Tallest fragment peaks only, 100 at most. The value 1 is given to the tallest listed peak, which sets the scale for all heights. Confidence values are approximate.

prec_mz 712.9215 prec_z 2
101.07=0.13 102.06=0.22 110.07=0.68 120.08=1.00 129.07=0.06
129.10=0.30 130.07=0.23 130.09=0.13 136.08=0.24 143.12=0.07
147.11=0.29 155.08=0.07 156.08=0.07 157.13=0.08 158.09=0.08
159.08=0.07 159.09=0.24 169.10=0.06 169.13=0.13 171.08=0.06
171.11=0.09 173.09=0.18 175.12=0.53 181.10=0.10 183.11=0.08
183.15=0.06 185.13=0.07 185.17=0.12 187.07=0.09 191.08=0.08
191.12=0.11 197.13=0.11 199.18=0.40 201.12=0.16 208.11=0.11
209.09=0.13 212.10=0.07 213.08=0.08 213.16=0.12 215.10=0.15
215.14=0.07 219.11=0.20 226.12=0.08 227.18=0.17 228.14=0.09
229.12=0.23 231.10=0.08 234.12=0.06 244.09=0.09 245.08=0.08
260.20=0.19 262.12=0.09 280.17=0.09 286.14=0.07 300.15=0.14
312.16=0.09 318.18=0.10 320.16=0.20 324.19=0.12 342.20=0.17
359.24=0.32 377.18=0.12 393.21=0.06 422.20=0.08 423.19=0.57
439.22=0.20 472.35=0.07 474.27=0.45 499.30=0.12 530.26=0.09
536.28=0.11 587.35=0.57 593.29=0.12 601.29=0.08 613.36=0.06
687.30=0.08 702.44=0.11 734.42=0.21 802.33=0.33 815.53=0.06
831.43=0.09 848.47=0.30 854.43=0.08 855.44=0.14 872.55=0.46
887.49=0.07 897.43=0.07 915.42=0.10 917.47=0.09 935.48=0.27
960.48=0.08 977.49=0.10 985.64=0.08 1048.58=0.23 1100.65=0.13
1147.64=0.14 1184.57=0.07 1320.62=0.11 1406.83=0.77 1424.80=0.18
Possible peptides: {"QPVDLGLTEIVLK": "99%"}
Elemental formula: C65H113N15O20
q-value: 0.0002
Measured neutral mass: 1423.828 Da
Residues the ladder does not order: Q1-P2, D4-L5, T8-E9, I10-V11
Peaks accounted for:
| m/z | ion |
|---|---|
| 147.11 | y1 |
| 260.20 | y2 |
| 472.35 | y4 |
| 702.44 | y6 |
| 815.53 | y7 |
| 872.55 | y8 |
| 1100.65 | y10 |
| 226.12 | b2 |
| 129.10 | y1-H2O |
| 130.09 | y1-NH3 |
| 208.11 | b2-H2O |
| 209.09 | b2-NH3 |
| 422.20 | b4-H2O |
| 423.19 | b4-NH3 |
| 593.29 | b6-NH3 |
| 935.48 | b9-H2O |
| 1048.58 | b10-H2O |
| 1147.64 | b11-H2O |
| 101.07 | a1 |
| 286.14 | DLG internal |
| 312.16 | PVD internal |
| 324.19 | EIV-H2O internal |
| 342.20 | EIV internal |
| 102.06 | Imm-E |

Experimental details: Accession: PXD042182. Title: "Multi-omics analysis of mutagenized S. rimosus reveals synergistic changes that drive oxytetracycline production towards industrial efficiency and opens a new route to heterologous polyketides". The sample analysed here came from Streptomyces rimosus subsp. rimosus. Sample conditions: material: cells. Protein digestion was performed with trypsin. The instrument used was Q Exactive HF. Processing: isotope clusters collapsed and converted to charge 1; other peaks left as measured.